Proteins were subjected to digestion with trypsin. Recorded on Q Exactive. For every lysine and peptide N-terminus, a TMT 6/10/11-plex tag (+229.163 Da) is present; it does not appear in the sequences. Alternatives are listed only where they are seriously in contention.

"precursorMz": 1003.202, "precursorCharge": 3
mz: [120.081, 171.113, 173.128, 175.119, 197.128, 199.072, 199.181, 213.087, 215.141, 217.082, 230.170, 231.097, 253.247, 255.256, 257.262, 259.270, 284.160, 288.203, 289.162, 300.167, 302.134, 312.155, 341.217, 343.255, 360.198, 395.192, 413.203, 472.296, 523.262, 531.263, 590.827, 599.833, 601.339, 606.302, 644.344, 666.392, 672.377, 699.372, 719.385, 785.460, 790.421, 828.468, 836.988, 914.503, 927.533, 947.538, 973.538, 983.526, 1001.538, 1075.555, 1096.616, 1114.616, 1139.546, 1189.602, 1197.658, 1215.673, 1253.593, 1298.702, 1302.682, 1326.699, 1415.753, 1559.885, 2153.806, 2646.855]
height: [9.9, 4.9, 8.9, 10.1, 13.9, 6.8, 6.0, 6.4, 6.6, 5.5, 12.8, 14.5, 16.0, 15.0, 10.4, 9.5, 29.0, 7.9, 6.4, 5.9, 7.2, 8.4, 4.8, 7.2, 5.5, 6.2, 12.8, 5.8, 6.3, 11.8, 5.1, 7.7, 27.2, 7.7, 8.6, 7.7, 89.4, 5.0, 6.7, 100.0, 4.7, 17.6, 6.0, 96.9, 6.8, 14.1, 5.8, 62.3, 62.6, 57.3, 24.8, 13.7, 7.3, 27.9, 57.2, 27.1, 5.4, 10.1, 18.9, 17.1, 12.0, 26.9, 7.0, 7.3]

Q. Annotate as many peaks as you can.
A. y1 (175.119); y2 (289.162); y3 (360.198); y4 (523.262); y10 (1139.546); y11 (1253.593); b1 (343.255); b2 (472.296); b3 (601.339); b4 (672.377); b5 (785.460); b6 (914.503); b7 (1001.538); b8 (1114.616); b9 (1215.673); b11 (1415.753); y5-CH4SO (606.302); y6-CH4SO (719.385); y7-CH4SO (790.421); y10-CH4SO (1075.555); y11-CH4SO (1189.602); y12-CH4SO (1302.682); b7-H2O (983.526); b8-H2O (1096.616); b9-H2O (1197.658); b10-H2O (1326.699); a7 (973.538); internal LT-H2O (197.128); internal ES-H2O (199.072); internal TE-H2O (213.087); internal LT (215.141); internal ES (217.082); internal TE (231.097); internal TEA (302.134); internal ILN (341.217); tag ion (230.170)

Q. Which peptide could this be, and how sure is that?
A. LEEAIESLTEAIILNPTSAIM(ox)YANR [very strong, 99%]

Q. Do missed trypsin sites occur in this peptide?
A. None were missed.

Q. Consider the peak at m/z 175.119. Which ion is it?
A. That peak, m/z 175.119, is y1: the last residue (R), charge 1+.